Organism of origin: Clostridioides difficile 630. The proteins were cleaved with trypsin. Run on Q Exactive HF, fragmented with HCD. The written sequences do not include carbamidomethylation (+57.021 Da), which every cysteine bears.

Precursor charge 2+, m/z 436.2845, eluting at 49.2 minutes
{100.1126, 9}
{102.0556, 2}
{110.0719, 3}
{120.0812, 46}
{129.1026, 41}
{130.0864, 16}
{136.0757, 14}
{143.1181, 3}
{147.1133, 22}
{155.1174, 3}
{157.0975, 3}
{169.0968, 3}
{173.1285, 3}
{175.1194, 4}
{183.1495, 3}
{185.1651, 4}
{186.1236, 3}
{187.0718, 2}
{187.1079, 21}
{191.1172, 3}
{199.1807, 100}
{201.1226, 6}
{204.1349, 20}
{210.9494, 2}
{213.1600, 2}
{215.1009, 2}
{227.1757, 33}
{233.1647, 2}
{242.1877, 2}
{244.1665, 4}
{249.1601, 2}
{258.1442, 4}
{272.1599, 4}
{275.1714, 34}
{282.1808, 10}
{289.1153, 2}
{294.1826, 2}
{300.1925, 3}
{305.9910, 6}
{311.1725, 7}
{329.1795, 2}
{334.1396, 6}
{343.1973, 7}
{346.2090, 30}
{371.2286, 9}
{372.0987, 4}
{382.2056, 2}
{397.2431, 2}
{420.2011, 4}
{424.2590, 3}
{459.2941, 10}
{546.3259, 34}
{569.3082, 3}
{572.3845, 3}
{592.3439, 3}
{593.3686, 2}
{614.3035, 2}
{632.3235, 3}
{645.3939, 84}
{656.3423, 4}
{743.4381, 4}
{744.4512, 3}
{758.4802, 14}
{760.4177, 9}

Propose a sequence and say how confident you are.
1) IIVSIAAGK 99%

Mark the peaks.
- y1-H2O, 129.1026
- y1-NH3, 130.0864
- y1, 147.1133
- int SI-CO, 173.1285
- int IV-CO, 185.1651
- y2-H2O, 186.1236
- y2-NH3, 187.1079
- a2, 199.1807
- int SI, 201.1226
- y2, 204.1349
- int IV, 213.1600
- b2, 227.1757
- y3-NH3, 258.1442
- int SIA, 272.1599
- y3, 275.1714
- int IVS-H2O, 282.1808
- int IVS, 300.1925
- y4-NH3, 329.1795
- int SIAA, 343.1973
- y4, 346.2090
- y8-NH3^2+, 371.2286
- y5, 459.2941
- y6, 546.3259
- y7, 645.3939
- y8, 758.4802

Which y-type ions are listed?
y1, y2, y3, y4, y5, y6, y7 and y8.

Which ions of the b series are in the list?
b2.

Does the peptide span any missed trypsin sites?
None.

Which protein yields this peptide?
Pyrroline-5-carboxylate reductase (proC1, Q180C5), residues 91 to 99.